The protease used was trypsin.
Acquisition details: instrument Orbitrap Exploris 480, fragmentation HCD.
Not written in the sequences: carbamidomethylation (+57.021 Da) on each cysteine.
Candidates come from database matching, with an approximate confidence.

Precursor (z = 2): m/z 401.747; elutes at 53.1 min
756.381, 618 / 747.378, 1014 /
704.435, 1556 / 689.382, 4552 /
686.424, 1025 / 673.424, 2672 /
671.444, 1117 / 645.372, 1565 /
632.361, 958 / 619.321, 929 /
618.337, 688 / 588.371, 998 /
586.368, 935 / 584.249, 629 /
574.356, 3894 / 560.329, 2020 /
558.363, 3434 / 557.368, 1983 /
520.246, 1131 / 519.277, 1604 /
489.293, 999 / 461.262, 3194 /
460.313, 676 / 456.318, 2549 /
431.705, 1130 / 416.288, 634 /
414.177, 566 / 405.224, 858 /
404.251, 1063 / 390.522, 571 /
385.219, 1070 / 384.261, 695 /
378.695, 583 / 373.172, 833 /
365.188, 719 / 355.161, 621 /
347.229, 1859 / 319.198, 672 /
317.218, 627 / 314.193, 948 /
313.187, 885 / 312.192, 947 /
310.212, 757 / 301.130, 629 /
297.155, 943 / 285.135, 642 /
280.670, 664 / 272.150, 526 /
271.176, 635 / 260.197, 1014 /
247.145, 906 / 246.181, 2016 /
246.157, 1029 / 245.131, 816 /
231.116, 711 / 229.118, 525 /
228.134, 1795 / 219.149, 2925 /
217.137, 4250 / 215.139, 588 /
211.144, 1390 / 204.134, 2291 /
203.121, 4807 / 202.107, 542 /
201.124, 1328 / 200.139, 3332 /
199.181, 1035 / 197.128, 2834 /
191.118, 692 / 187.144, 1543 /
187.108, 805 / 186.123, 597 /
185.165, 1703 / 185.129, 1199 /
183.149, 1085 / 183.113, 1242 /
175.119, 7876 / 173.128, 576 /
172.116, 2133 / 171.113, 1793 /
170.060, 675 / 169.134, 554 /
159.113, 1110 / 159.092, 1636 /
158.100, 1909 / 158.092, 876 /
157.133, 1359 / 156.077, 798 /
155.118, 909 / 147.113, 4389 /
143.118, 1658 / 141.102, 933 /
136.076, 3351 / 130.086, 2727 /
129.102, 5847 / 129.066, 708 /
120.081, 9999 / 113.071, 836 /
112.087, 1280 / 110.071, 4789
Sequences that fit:
1. MIAALGVK - very likely, 90%
Modified residues: none; Chemical formula: C36H67N9O9S; Theoretical neutral mass: 801.4782 Da; Bonds covered: 5 of 7; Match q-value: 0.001; Residues the ladder does not order: L5-G6
Matched peaks:
- y1, 147.113
- y2, 246.181
- y4, 416.288
- y6, 558.363
- y7, 671.444
- b2, 245.131
- y1-H2O, 129.102
- y1-NH3, 130.086
- a2, 217.137